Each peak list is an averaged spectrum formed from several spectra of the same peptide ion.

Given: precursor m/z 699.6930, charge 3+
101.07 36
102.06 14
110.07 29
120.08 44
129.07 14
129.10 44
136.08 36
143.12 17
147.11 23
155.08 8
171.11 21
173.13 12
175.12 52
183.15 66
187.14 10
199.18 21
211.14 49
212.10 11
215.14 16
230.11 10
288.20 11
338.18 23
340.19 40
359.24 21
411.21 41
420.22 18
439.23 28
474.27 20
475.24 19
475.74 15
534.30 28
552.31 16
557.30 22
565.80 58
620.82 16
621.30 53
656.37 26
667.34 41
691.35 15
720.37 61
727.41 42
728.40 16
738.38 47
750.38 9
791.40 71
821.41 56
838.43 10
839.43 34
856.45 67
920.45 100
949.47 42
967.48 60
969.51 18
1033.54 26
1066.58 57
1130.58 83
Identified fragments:
ion	m/z
imm(Q)	101.07
imm(E)	102.06
imm(H)	110.07
int(AV-CO)	143.12
int(AV)	171.11
a2	173.13
y1	175.12
int(PL-CO)	183.15
int(TI-CO)	187.14
int(PL)	211.14
int(TQ-H2O)	212.10
int(TI)	215.14
int(TQ)	230.11
y2	288.20
b3	338.18
int(PLE)	340.19
y3	359.24
b8-H2O++	411.21
b8++	420.22
b4	439.23
y4	474.27
b9-H2O++	475.24
b9-H2O++ isotope	475.74
b5-H2O	534.30
b5	552.31
y5-CH4SO	557.30
y10++	565.80
y11-H2O++	620.82
y5	621.30
y6-CH4SO	656.37
b6	667.34
y6	720.37
y7-CH4SO	727.41
y7-CH4SO isotope	728.40
b7	738.38
y7	791.40
b8-H2O	821.41
b8	839.43
y8-CH4SO	856.45
y8	920.45
b9-H2O	949.47
b9	967.48
y9	1033.54
y10-CH4SO	1066.58
y10	1130.58
Best match: SIHTIDATQPLEAVM[Oxidation]DAIR - high, 99%
Monoisotopic mass: 2096.0572 Da
Cleavages seen: 16 of 18
Residues whose order the peaks leave open: S1-H3

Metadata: Source species: Escherichia coli. Fragmentation was carried out by HCD.